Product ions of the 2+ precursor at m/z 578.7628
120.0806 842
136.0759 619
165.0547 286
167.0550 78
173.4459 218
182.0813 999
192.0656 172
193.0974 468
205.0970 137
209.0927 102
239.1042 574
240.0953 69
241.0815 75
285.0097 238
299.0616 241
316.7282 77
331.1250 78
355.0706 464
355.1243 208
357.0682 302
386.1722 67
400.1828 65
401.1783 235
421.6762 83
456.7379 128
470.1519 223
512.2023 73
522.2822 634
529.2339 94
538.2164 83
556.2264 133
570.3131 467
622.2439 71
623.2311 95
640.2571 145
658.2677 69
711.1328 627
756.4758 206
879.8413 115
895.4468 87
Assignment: EENDLGLFGY
Estimated probability: 90%
Modified residues: none
Chemical formula: C52H73N11O19
Monoisotopic mass: 1155.5084 Da
Mass error: +2.3 ppm
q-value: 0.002
Protein: DNA repair protein complementing XP-C cells (XPC, Q01831)
Residues: 726-735
Taxon: Homo sapiens
Observed mass: 1155.511 Da
Order not shown by the fragments: E1-G6
Peak annotations: 182.0813 (y(1)); 239.1042 (y(2)); 386.1722 (y(3)); 658.2677 (b(6)); 241.0815 (b(2)-H2O); 355.1243 (b(3)-H2O); 470.1519 (b(4)-H2O); 640.2571 (b(6)-H2O); 400.1828 (internal NDLG); 120.0806 (immonium F); 136.0759 (immonium Y)

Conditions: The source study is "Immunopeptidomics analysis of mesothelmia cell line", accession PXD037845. The sample originates from Homo sapiens. Digestion: none; peptides measured without protease treatment. Instrument | Orbitrap Fusion.